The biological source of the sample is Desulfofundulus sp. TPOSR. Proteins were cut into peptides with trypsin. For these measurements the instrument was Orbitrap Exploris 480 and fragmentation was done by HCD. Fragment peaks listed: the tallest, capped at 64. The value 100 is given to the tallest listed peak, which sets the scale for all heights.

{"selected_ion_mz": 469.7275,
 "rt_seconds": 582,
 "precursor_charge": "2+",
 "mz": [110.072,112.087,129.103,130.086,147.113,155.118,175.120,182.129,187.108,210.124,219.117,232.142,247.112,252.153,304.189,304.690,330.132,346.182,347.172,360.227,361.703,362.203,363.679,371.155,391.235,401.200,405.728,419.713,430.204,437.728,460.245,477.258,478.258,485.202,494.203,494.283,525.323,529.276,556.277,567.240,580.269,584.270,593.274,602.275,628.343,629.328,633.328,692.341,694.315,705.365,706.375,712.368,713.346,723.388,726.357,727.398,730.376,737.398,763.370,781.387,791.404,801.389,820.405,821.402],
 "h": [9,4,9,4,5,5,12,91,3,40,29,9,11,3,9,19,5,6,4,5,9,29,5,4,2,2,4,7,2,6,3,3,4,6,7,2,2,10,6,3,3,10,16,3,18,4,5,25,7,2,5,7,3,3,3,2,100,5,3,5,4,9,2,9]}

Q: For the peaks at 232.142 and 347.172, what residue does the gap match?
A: gap=115.030; residue=aspartate (D); residue mass=115.027

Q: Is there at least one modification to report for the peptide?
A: Yes: oxidation on M1 and oxidation on M5.

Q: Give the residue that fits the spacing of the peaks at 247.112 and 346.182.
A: The distance between the peaks is 99.070, which fits the residue mass of valine (V), 99.068.

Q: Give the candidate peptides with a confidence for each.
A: M(ox)VVVM(ox)DGR 99%

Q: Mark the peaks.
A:
imm. R-NH3: 112.087
y1: 175.120
a2: 219.117
y2: 232.142
b2: 247.112
b3: 346.182
y3: 347.172
y4-CH4SO: 430.204
precursor-CH4SO++: 437.728
y4: 494.203
y5-CH4SO: 529.276
y5: 593.274
y6-CH4SO: 628.343
y6: 692.341
y7: 791.404

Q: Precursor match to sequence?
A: Theoretical m/z 469.7253; mass error +4.6 ppm.

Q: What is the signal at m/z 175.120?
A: The annotation at m/z 175.120 is y1, which stands for the last residue (R), charge 1+.

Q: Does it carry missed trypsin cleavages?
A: Zero.

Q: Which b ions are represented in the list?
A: b2 and b3.